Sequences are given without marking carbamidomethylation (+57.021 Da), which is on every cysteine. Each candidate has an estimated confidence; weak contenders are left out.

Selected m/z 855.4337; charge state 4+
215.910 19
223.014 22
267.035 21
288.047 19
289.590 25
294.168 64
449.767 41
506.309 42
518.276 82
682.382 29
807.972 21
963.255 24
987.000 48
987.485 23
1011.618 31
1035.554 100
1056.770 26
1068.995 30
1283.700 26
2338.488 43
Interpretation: HRPPPIK(lac)LPSSSGNSSSGNYFTPQQTSSFLK - 0.40
Observed mass: 3417.706 Da
Fragment matches: 1035.554 is y9 | 518.276 is y9^2 | 294.168 is b2 | 987.000 is b19^2 | 506.309 is b8^2 | 449.767 is b7^2 | 1011.618 is b8 | 1068.995 is y20^2 | 682.382 is y6

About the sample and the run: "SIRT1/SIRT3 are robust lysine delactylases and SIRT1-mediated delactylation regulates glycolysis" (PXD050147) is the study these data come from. The sample under study is from Homo sapiens. Sample details: strain: HepG2; material: cells; health: hepatoblastoma; genotype: SIRT1 knockout; extract: lysine lactylation peptide enrichment (pan anti-Kla). Protein digestion was performed with trypsin. Measured on Q Exactive HF (HCD).